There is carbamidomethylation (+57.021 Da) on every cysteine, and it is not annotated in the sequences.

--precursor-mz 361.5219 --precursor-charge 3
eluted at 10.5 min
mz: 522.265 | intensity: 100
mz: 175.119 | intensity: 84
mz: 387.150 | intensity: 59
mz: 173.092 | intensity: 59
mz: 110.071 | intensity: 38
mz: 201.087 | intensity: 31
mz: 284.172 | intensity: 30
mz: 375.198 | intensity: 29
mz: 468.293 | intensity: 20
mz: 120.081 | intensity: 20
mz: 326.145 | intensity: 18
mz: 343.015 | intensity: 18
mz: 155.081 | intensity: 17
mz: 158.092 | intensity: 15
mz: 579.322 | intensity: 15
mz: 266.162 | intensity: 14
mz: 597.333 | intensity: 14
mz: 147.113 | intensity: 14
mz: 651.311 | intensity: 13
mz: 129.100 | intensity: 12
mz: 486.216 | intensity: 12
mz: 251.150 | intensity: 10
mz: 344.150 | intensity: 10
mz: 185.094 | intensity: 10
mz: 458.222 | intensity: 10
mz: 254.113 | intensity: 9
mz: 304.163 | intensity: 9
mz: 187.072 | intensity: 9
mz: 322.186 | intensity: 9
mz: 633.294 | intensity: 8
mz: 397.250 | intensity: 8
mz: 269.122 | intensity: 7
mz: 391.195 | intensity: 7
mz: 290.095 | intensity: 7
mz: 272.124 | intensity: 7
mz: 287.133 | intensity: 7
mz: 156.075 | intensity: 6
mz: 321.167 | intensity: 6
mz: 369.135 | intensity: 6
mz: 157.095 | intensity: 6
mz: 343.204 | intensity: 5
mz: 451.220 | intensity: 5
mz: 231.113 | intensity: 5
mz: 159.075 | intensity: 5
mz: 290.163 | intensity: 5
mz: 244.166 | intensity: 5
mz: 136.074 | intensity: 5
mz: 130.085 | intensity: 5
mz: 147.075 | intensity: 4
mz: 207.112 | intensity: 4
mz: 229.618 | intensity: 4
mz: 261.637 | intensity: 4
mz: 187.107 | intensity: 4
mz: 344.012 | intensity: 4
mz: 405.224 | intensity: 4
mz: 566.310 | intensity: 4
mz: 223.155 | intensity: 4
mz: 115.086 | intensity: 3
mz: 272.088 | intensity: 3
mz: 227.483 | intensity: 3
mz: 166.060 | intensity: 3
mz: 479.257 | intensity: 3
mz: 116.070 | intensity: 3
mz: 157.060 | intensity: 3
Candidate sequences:
1. PSSDVEALHK | 0.99
PTMs: none
Chemical formula: C46H75N13O17
Theoretical neutral mass: 1081.5404 Da
Share of listed intensity explained: 34%
Neutral mass: 1081.544 Da
Order not fixed by the main ion series: P1-S2
Annotated peaks: 387.150 b4 | 110.071 immonium H | 284.172 y2 | 468.293 y4 | 579.322 y5-H2O | 266.162 y2-H2O | 597.333 y5 | 147.113 y1 | 129.100 y1-H2O | 486.216 b5 | 185.094 b2 | 458.222 a5 | 254.113 b3-H2O | 322.186 internal ALH | 397.250 y3 | 272.124 b3 | 369.135 b4-H2O | 157.095 a2 | 290.163 y5-H2O(2+) | 130.085 y1-NH3

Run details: Sample: Bos taurus. Conditions of this sample: strain: Holstein; material: rumen epithelium. Proteins were proteolysed with trypsin. Instrument and fragmentation method: Q Exactive HF, HCD.